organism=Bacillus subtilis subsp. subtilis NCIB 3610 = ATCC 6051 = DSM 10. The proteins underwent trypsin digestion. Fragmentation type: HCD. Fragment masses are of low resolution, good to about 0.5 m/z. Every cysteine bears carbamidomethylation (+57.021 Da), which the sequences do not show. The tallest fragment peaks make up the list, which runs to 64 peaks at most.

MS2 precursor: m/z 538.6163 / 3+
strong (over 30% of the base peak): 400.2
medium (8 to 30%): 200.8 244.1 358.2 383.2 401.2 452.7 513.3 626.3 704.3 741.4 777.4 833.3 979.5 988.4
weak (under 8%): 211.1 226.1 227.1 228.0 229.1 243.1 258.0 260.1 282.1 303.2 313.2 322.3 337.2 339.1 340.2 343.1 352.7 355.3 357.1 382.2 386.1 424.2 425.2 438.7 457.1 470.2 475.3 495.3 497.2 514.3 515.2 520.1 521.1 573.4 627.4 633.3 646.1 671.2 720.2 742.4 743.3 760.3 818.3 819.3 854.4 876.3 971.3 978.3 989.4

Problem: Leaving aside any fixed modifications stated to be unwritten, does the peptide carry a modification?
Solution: No modifications to list.

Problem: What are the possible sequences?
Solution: AGSGIEMNLDLIPQR
Posterior probability: 0.99
Alternatives: n/a

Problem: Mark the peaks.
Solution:
400.2 y3
200.8 y3^2
741.4 y6
626.3 y5
513.3 y4
401.2 y3 isotope
988.4 b10
383.2 y3-NH3
358.2 a5
303.2 y2
514.3 y4 isotope
989.4 b10 isotope
386.1 b5
760.3 b8
382.2 y3-H2O
854.4 y7
627.4 y5 isotope
497.2 b6-H2O

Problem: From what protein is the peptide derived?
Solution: Phosphoribosylformylglycinamidine synthase subunit PurL (purL, P12042), residues 290 to 304.